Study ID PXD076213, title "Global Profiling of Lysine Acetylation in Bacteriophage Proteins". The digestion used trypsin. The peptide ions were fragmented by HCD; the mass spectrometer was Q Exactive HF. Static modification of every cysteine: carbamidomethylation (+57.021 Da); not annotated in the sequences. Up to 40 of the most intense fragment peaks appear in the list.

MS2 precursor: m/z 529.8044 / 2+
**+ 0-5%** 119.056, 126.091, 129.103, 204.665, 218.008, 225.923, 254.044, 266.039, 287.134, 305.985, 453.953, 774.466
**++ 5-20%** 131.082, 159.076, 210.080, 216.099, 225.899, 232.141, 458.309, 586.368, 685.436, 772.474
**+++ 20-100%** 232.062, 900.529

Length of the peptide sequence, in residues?
It has 11 residues.

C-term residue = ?
The residue is arginine (R).

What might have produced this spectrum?
SAGASVQLLGR
Est. probability: 99%

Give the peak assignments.
- 232.141: y2
- 458.309: y4
- 586.368: y5
- 685.436: y6
- 772.474: y7
- 900.529: y9
- 159.076: b2
- 216.099: b3
- 287.134: b4
- 131.082: a2

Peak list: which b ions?
b2, b3 and b4.

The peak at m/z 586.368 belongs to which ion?
The ion at m/z 586.368 is y5, corresponding to the last 5 residues (QLLGR), charge 1+.